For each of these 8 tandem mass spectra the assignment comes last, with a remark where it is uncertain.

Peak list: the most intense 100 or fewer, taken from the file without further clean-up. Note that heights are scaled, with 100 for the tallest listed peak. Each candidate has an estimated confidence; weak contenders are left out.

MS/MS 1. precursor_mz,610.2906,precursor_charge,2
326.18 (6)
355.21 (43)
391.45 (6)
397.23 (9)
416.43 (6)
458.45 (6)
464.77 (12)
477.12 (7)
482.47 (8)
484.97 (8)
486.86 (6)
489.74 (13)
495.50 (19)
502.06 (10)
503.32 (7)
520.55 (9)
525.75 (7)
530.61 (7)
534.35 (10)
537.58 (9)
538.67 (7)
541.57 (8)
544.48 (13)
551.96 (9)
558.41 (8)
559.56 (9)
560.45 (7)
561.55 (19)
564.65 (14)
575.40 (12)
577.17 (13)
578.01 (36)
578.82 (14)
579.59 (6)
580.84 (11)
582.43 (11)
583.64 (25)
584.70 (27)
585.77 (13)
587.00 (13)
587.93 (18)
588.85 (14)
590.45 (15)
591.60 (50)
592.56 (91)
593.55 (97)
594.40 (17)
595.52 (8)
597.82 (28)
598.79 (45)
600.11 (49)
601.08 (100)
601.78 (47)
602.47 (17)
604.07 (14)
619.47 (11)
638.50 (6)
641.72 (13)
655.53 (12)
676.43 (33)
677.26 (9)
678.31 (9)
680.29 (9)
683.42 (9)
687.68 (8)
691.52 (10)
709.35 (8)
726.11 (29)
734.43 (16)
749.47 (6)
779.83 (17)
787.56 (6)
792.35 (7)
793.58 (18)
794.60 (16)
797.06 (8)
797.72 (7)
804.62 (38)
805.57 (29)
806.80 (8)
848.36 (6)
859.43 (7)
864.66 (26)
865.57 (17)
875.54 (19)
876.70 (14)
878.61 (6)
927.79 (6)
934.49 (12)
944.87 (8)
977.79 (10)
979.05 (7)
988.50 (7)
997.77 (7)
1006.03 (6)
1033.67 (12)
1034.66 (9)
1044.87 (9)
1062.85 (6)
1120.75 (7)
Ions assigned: 676.43 [y6] | 544.48 [b5] | 1033.67 [y9] | 619.47 [y5] | 677.26 [y6 iso1] | 1034.66 [y9 iso1] | 397.23 [b4-H2O] | 1120.75 [y10] | 503.32 [y4-NH3] | 391.45 [y3] | 787.56 [y7-H2O]
Peptide: VSDLEGVEDEK, 50%
Observed mass: 1218.567 Da

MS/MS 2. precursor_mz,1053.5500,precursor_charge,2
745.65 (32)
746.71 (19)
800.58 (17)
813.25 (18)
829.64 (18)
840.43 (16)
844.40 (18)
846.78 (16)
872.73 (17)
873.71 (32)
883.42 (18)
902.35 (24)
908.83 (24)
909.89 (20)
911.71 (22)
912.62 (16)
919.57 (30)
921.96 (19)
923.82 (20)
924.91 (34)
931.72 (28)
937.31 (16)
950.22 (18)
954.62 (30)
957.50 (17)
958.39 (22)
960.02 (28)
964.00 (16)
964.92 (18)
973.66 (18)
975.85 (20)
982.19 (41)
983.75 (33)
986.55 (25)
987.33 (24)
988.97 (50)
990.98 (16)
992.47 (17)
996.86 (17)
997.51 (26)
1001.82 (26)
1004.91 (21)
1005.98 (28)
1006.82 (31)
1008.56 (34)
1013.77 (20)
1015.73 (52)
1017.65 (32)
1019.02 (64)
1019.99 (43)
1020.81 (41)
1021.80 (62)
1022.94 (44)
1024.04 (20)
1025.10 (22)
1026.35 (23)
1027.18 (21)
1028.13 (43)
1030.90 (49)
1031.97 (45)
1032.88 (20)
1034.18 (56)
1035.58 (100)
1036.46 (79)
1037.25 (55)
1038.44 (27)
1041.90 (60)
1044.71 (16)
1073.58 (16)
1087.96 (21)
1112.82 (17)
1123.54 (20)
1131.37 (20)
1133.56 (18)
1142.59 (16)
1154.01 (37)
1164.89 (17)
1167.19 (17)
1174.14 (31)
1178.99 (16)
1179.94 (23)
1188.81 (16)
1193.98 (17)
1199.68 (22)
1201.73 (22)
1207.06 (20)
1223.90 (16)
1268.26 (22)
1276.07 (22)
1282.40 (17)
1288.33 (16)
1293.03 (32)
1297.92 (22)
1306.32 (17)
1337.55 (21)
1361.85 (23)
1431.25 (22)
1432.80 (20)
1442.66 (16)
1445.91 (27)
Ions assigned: none
Peptide: unidentified
Observed mass: 2105.085 Da

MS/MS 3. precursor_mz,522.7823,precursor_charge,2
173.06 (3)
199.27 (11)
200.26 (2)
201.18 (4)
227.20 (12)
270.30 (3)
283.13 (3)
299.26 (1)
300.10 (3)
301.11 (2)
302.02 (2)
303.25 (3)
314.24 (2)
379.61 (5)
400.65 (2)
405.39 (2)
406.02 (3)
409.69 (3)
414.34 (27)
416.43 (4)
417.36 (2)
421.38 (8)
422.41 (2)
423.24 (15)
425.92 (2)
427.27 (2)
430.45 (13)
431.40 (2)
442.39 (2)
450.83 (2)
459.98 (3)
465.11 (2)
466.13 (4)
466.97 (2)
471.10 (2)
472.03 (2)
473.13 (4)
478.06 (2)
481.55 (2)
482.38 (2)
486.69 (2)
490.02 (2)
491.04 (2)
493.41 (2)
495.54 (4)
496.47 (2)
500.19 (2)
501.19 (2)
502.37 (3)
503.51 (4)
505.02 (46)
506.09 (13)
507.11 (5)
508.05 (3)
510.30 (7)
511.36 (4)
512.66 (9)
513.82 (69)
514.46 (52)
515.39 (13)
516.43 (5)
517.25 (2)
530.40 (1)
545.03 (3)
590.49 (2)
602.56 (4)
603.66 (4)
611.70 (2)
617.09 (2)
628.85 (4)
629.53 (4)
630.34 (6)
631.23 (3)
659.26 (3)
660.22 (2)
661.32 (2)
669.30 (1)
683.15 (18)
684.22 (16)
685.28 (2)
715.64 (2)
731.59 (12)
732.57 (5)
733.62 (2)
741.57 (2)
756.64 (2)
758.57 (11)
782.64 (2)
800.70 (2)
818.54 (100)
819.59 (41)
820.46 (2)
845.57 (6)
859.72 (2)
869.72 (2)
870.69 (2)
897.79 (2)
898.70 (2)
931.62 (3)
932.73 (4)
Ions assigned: 818.54 [y8] | 513.82 [precursor-H2O^2] | 819.59 [y8 iso1] | 227.20 [b2] | 731.59 [y7] | 199.27 [a2] | 630.34 [y6] | 732.57 [y7 iso1] | 201.18 [y2-NH3] | 931.62 [y9] | 631.23 [y6 iso1]
Peptide: LLSTDPEAAK, 80%
Observed mass: 1043.550 Da

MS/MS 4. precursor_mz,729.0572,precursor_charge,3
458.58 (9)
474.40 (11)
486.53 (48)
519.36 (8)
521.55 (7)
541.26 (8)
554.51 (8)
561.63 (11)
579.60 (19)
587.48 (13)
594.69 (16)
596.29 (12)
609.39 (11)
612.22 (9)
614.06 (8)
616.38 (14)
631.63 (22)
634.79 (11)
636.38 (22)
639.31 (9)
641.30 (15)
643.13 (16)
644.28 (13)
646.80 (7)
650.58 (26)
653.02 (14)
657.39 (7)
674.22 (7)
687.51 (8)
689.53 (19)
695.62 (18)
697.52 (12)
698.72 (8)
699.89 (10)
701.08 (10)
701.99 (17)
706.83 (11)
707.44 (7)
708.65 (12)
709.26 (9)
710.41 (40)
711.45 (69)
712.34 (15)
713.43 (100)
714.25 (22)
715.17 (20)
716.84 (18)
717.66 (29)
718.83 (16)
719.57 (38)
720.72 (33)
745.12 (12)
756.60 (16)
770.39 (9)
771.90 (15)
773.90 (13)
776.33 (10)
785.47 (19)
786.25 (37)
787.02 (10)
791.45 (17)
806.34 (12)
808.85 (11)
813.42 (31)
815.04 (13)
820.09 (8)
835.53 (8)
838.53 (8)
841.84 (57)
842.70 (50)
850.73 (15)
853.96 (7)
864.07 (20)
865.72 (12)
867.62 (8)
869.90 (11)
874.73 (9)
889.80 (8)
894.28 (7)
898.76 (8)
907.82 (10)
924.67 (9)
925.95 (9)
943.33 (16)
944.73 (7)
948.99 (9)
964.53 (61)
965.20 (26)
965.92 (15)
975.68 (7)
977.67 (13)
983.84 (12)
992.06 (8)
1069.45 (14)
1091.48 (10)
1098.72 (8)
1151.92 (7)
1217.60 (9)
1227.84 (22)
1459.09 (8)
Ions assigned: none
Peptide: unidentified
Observed mass: 2184.150 Da

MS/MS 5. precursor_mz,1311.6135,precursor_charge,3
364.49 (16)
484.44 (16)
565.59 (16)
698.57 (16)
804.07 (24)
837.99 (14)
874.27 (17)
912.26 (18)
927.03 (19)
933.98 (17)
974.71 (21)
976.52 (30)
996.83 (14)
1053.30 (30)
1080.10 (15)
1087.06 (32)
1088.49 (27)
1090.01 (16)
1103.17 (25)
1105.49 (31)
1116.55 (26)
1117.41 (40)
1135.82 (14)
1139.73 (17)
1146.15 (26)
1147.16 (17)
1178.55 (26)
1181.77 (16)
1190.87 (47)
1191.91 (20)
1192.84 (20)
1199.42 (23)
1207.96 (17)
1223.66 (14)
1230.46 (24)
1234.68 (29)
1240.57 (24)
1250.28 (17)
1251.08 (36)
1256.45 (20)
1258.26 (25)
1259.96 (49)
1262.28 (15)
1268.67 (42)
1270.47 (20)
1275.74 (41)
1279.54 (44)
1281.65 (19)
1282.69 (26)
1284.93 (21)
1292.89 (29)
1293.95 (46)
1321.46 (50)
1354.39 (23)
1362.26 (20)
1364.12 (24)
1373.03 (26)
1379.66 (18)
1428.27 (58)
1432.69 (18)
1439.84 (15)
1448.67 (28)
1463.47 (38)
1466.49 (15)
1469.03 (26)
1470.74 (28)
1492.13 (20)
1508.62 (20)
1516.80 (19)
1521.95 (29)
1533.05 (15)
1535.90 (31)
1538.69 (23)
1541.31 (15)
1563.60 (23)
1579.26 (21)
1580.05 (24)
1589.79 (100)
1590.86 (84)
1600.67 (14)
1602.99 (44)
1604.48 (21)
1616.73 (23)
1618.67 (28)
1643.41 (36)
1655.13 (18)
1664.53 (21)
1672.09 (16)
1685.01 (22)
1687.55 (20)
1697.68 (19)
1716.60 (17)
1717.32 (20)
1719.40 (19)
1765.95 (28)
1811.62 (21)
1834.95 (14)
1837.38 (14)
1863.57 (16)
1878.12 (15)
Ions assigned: none
Peptide: unassigned
Observed mass: 3931.819 Da

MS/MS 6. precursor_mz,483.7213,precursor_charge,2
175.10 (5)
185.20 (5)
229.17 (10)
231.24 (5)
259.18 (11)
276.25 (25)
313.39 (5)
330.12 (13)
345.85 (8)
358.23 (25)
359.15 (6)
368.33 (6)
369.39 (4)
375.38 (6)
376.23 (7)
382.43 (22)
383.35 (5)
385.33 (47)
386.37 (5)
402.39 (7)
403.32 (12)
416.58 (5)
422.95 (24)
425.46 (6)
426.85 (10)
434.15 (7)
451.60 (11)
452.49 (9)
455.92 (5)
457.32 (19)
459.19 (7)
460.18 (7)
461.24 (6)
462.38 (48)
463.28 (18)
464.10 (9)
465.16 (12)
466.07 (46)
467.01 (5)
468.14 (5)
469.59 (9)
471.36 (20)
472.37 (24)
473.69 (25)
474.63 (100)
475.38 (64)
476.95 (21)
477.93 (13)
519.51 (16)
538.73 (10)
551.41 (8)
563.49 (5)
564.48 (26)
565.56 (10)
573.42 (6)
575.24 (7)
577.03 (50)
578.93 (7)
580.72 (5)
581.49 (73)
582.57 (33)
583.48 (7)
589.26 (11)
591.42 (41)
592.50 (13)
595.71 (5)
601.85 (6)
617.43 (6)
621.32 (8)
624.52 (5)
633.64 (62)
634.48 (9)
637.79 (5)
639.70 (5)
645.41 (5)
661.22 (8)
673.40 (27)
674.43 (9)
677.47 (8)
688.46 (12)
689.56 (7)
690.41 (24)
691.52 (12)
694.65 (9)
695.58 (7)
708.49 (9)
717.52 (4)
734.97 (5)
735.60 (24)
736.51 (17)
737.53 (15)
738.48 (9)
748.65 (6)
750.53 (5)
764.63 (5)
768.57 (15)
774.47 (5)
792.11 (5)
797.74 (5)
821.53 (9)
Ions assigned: 474.63 [precursor-H2O^2] | 462.38 [y3] | 591.42 [y4] | 673.40 [b5-H2O or y5-NH3] | 358.23 [b3-H2O] | 276.25 [y2] | 690.41 [y5] | 463.28 [y3 iso1] | 592.50 [y4 iso1] | 691.52 [y5 iso1] | 259.18 [b2-H2O or y2-NH3] | 376.23 [b3] | 573.42 [y4-H2O] | 359.15 [b3-H2O iso1] | 175.10 [y1] | 774.47 [b6-H2O]
Peptide: EM[Oxidation]VEWTR, 75%
Observed mass: 965.428 Da

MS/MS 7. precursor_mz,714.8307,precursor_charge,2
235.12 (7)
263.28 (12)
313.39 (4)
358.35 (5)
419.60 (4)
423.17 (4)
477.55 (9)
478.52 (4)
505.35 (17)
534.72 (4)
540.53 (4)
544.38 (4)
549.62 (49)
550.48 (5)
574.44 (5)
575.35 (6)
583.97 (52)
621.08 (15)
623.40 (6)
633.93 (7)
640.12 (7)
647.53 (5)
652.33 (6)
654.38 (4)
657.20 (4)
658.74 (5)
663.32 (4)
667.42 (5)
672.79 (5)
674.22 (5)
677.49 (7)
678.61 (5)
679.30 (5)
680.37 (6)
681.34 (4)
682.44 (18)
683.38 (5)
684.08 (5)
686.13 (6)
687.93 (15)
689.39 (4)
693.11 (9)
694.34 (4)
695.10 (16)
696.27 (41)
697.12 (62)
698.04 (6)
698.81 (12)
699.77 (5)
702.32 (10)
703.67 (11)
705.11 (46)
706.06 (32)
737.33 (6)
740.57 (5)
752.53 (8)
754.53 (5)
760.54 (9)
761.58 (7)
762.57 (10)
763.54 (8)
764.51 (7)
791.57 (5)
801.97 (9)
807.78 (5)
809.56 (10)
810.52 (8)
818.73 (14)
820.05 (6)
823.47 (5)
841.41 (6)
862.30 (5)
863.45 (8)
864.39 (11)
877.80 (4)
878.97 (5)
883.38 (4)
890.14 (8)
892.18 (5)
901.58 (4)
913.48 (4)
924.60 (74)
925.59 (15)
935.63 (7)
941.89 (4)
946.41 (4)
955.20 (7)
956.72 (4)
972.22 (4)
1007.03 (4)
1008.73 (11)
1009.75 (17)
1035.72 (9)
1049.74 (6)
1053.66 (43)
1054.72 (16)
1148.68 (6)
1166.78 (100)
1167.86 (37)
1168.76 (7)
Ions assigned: none
Peptide: no reliable match
Observed mass: 1427.647 Da

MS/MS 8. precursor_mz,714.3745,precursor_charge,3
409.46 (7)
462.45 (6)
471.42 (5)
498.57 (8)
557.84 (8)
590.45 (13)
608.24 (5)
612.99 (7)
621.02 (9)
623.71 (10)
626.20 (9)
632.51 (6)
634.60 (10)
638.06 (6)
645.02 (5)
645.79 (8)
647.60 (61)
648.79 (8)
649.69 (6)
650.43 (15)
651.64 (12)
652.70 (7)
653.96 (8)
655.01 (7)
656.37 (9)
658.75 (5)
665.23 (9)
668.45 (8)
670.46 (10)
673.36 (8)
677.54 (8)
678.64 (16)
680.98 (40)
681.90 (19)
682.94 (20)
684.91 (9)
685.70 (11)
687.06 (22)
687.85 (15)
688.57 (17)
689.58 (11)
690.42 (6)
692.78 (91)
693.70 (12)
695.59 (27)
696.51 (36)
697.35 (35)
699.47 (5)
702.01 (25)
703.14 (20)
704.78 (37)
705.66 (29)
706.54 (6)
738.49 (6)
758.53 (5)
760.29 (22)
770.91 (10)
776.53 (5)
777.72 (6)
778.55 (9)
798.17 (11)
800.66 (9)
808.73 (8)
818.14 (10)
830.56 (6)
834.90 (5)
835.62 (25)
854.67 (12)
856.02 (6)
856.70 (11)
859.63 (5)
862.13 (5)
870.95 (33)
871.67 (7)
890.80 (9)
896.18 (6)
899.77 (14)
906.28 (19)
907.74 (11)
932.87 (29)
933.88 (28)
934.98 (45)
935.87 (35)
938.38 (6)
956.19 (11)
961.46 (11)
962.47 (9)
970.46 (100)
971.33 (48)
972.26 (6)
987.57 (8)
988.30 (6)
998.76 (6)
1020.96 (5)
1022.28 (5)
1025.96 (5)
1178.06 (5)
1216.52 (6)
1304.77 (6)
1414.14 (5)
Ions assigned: none
Peptide: no peptide assigned
Observed mass: 2140.102 Da

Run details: Material from Selaginella moellendorffii was analysed. The enzyme used for digestion was trypsin. Instrument = Orbitrap Fusion Lumos. Fragment tolerance: 0.5 m/z.